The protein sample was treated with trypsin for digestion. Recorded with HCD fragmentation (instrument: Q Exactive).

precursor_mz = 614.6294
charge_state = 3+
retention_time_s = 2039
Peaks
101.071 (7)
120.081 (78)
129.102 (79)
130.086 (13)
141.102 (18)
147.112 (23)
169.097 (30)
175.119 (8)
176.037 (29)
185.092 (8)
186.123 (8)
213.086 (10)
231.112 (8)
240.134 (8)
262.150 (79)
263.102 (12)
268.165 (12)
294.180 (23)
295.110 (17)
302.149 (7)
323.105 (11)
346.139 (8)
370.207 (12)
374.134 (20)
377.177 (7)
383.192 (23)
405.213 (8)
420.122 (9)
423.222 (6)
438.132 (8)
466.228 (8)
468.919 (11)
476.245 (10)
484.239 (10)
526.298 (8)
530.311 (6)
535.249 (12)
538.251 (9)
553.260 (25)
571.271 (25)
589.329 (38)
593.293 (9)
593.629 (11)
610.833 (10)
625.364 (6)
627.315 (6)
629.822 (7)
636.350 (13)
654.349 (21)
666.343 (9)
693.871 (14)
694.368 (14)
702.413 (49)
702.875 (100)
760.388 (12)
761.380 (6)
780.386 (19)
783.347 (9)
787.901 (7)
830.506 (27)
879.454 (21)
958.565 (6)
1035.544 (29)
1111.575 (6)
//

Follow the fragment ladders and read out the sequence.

Precursor m/z = 614.6294, charge = 3+, neutral mass = 1840.866 Da.

For the y series, read from the C-terminus and start from water plus a proton (19.018):
y1 147.112: +128.094 = K
y2 294.180: +147.068 = F
y3 423.222: +129.042 = E
y4 538.251: +115.029 = D
y5 666.343: +128.092 = K
y6 780.386: +114.043 = N
y7 879.454: +99.068 = V
y 1035.544: +156.090 = possibly R, or G + V
From the last y ion to the whole peptide (MH+): 806.33 = a gap, left open

b series, reading in from the N-terminus, initial value a proton (1.007):
b1 176.037: +175.030 = M(+15.99) with the terminal +27.99
b2 323.105: +147.068 = F
b3 438.132: +115.027 = D

From b 438.132, y 1035.544 and the neutral mass: 369.20 = a gap, left open

What the steps support is [Formyl]-M[Oxidation]FD<gap 369.20><gap 156.090>VNKDEFK; they leave the rest open.

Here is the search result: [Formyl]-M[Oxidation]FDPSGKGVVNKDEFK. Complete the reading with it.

Gap 369.20 -> PSGK (369.201)
Gap 156.090 -> GV (156.090)
The peptide's calculated mass is 1840.867 Da.

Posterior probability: 90%
Fragment ions:
- 120.081: imm F
- 129.102: y1-H2O+
- 130.086: y1-NH3+
- 147.112: y1+
- 176.037: b1+
- 185.092: internal-PS
- 186.123: internal-GK
- 213.086: internal-DP
- 263.102: internal-FD
- 294.180: y2+
- 295.110: a2+
- 323.105: b2+
- 370.207: internal-PSGK
- 374.134: b3-CH4SO+
- 405.213: y3-H2O+
- 420.122: b3-H2O+
- 423.222: y3+
- 438.132: b3+
- 468.919: y13+++
- 526.298: internal-PSGKGV
- 538.251: y4+
- 593.293: precursor-CH4SO+++
- 593.629: precursor-CH4SO+++ iso1
- 610.833: y11++
- 654.349: y12++
- 666.343: y5+
- 693.871: y13-H2O++
- 694.368: y13-NH3++
- 702.875: y13++
- 760.388: y14++
- 780.386: y6+
- 879.454: y7+
- 1035.544: y9+